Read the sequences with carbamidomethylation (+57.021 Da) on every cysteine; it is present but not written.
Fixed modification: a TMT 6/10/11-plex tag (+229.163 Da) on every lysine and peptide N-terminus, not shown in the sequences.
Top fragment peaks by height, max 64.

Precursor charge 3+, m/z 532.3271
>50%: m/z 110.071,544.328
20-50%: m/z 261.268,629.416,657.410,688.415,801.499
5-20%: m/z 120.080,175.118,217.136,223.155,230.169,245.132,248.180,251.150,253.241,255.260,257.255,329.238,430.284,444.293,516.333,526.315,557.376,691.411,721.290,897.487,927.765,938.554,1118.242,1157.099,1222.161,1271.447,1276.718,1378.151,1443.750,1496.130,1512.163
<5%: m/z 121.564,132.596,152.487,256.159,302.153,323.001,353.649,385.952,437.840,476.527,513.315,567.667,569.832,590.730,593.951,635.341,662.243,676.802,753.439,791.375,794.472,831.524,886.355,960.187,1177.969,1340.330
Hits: {"VTNIHLMLGLVR": "confident"}
Elemental formula: C69[13C]4H128N19[15N]O17S; Monoisotopic mass: 1593.9592 Da; Error: +0.2 ppm; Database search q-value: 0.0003; Organism: Mytilus galloprovincialis; Measured neutral mass: 1593.959 Da; Order not fixed by the main ion series: G9-V11
Fragment annotation: [(110.071, "H immonium"), (175.118, "y1"), (217.136, "internal LM-CO"), (223.155, "internal IH-CO"), (230.169, "intact tag"), (245.132, "internal LM"), (251.150, "internal IH"), (302.153, "internal MLG"), (329.238, "b1"), (430.284, "b2"), (444.293, "y4"), (516.333, "a3"), (544.328, "b3"), (557.376, "y5"), (629.416, "a4"), (657.410, "b4"), (688.415, "y6"), (794.472, "b5"), (801.499, "y7"), (938.554, "y8")]

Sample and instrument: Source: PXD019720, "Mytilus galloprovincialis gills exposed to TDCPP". The sample derives from Mytilus galloprovincialis. Recorded for this sample: run type: fraction series; material: gills; mixed conditions: control, solvent control (acetone) and TDCPP 10 µg/L at 7 and 28 days; extract: high pH reversed-phase peptide fraction; fraction: fraction 8. Protein cleavage by trypsin. For these measurements the instrument was LTQ Orbitrap Elite.